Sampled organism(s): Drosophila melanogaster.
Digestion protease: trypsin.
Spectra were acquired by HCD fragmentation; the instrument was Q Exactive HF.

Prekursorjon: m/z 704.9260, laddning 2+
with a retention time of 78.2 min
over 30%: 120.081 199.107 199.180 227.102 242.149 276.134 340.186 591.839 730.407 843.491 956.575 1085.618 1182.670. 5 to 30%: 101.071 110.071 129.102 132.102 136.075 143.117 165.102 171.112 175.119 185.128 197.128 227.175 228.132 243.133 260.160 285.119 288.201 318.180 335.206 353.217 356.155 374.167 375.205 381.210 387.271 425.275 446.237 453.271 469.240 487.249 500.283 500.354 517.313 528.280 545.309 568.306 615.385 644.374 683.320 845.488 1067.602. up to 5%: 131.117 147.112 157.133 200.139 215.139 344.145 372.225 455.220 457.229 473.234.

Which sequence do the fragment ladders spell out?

The precursor sits at m/z 704.9260 with charge 2+, so the neutral mass is 1407.837 Da.

y-ion series, C-terminus onward, starting at 19.018 (water plus a proton):
y1 175.119: +156.101 = R
y2 288.201: +113.082 = L/I
y3 387.271: +99.070 = V
y4 500.354: +113.083 = L/I
y5 615.385: +115.031 = D
y6 730.407: +115.022 = D
y7 843.491: +113.084 = L/I
y8 956.575: +113.084 = L/I
y9 1085.618: +129.043 = E
y10 1182.670: +97.052 = P
MH+ minus the last y ion: 226.17 = maybe L/I + L/I

b series (read from the N-terminus; start 1.007, a proton):
b2 227.175: +226.168 = maybe L/I + L/I
b4 453.271: +226.096 = tentatively E + P, order unknown

Partial sequence: [226.168]PELLDDLVLR. Any L could be I.

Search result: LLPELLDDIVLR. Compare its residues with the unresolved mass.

The gap of 226.168 is LL, calculated 226.168.
The whole peptide comes to 1407.834 Da, against 1407.837 measured.

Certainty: near certain
Marked peaks:
internal PE: 227.102
y8: 956.575
y7: 843.491
internal PE-CO: 199.107
y6: 730.407
y10: 1182.670
internal LPE: 340.186
a2: 199.180
y10^2: 591.839
y9: 1085.618
internal EL: 243.133
y4: 500.354
y5: 615.385
y1: 175.119
b2: 227.175
y3: 387.271
b4: 453.271
a4: 425.275
y9-H2O: 1067.602
y2: 288.201
internal PELLDD: 683.320
internal LLDD: 457.229
internal EL-CO: 215.139
internal LDD: 344.145